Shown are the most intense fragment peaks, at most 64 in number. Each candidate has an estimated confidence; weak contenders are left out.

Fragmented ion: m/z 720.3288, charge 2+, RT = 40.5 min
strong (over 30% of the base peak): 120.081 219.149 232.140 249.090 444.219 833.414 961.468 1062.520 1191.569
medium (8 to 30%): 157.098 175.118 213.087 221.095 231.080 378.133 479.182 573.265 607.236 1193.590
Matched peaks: 120.081 (immonium F) | 175.118 (y1+) | 213.087 (internal-PD) | 221.095 (a2+) | 231.080 (b2-H2O+) | 232.140 (y2+) | 249.090 (b2+) | 378.133 (b3+) | 444.219 (y4+) | 479.182 (b4+) | 573.265 (y5+) | 607.236 (b5+) | 833.414 (y7+) | 961.468 (y8+) | 1062.520 (y9+) | 1191.569 (y10+)
Peptide: M(ox)TETQIFEPDGR
Confidence: confident
Share of listed intensity explained: 88%
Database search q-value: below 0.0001
Observed mass: 1438.643 Da
Residues the ladder does not order: M1-T2, I6-F7, P9-D10

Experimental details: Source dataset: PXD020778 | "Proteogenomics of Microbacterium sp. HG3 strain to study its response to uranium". The biological material was derived from Microbacterium sp. Recorded for this sample: strain: HG3. enzyme=trypsin. Acquired on Q Exactive HF.